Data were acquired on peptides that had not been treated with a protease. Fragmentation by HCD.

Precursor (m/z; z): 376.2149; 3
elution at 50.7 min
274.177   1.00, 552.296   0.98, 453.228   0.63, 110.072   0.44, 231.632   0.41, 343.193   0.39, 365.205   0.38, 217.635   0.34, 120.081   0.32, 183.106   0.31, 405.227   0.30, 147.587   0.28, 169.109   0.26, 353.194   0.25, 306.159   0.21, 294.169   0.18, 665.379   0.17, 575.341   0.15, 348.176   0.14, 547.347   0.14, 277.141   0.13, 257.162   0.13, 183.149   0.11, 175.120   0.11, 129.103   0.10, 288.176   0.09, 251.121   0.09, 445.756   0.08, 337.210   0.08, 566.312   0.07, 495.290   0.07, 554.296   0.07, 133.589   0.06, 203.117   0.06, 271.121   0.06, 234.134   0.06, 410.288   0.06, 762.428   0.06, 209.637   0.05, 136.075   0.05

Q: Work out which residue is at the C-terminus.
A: Valine, written V.

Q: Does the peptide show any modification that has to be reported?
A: No, nothing to report.

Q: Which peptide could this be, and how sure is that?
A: HRAPIFMRV - 99%

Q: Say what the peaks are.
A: 405.227 -> y3 +MRV, 203.117 -> y3^2, 552.296 -> y4 +F, 665.379 -> y5 +I, 762.428 -> y6 +P, 495.290 -> y8^2 +RA, 294.169 -> b2 +HR, 147.587 -> b2^2, 365.205 -> b3 +A, 183.106 -> b3^2, 231.632 -> b4^2 +P, 575.341 -> b5 +I, 288.176 -> b5^2, 257.162 -> y2-NH3, 277.141 -> b2-NH3, 348.176 -> b3-NH3, 353.194 -> b6-NH3^2, 337.210 -> a3, 547.347 -> a5, 110.072 -> Imm-H, 120.081 -> Imm-F

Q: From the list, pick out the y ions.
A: y3, y4, y5, y6 and y8.

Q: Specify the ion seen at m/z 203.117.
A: The signal at m/z 203.117 corresponds to y3^2, namely the last 3 residues (MRV), charge 2+.